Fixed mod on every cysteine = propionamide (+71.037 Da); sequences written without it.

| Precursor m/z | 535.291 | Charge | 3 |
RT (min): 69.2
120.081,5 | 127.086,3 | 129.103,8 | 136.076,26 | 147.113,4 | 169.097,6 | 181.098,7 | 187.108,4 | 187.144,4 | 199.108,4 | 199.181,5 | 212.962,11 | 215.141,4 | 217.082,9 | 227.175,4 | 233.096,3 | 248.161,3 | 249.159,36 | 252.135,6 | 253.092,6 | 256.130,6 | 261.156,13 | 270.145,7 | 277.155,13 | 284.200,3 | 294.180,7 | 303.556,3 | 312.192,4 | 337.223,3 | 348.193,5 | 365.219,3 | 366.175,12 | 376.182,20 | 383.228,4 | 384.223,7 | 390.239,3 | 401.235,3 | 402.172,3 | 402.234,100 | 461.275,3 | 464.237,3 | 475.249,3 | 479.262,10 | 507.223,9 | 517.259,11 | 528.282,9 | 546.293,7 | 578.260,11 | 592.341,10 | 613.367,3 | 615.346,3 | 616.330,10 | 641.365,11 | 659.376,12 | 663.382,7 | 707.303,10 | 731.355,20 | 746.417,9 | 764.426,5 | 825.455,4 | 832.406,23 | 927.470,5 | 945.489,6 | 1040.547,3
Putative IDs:
1. YIAPTILTDVDPGTK - 0.99
Elemental formula: C73H118N16O24; Bond coverage: 11 of 14; Taxon: Bos taurus; Stretches of unproven order: Y1-I2, P4-T5, P12-G13
Identified fragments:
120.081,5 <unknown> | 127.086,3 <unknown> | 129.103,8 <y1-18> | 136.076,26 <Imm-Y> | 147.113,4 <y1> | 169.097,6 <internal-AP> | 181.098,7 <internal-PT-18> | 187.108,4 <unknown> | 187.144,4 <internal-TI-28> | 199.108,4 <internal-PT> | 199.181,5 <internal-IL-28> | 212.962,11 <unknown> | 215.141,4 <internal-TI> | 217.082,9 <internal-TD> | 227.175,4 <internal-IL> | 233.096,3 <unknown> | 248.161,3 <y2> | 249.159,36 <a2> | 252.135,6 <internal-APT-18> | 253.092,6 <unknown> | 256.130,6 <internal-PGT> | 261.156,13 <unknown> | 270.145,7 <internal-APT> | 277.155,13 <b2> | 284.200,3 <unknown> | 294.180,7 <internal-PTI-18> | 303.556,3 <unknown> | 312.192,4 <internal-PTI> | 337.223,3 <unknown> | 348.193,5 <b3> | 365.219,3 <unknown> | 366.175,12 <unknown> | 376.182,20 <unknown> | 383.228,4 <internal-IAPT> | 384.223,7 <y4-18> | 390.239,3 <unknown> | 401.235,3 <unknown> | 402.172,3 <unknown> | 402.234,100 <y4> | 461.275,3 <unknown> | 464.237,3 <unknown> | 475.249,3 <unknown> | 479.262,10 <unknown> | 507.223,9 <unknown> | 517.259,11 <y5> | 528.282,9 <b5-18> | 546.293,7 <b5> | 578.260,11 <unknown> | 592.341,10 <unknown> | 613.367,3 <unknown> | 615.346,3 <unknown> | 616.330,10 <y6> | 641.365,11 <b6-18> | 659.376,12 <b6> | 663.382,7 <unknown> | 707.303,10 <unknown> | 731.355,20 <y7> | 746.417,9 <unknown> | 764.426,5 <unknown> | 825.455,4 <unknown> | 832.406,23 <y8> | 927.470,5 <y9-18> | 945.489,6 <y9> | 1040.547,3 <unknown>

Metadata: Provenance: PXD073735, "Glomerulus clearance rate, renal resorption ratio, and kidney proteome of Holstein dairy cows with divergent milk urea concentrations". The sample comes from Bos taurus. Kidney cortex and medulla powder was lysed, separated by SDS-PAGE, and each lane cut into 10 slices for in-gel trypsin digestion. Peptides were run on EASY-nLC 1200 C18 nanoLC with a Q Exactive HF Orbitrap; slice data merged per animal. The protease here was trypsin. For these measurements the instrument was Q Exactive HF.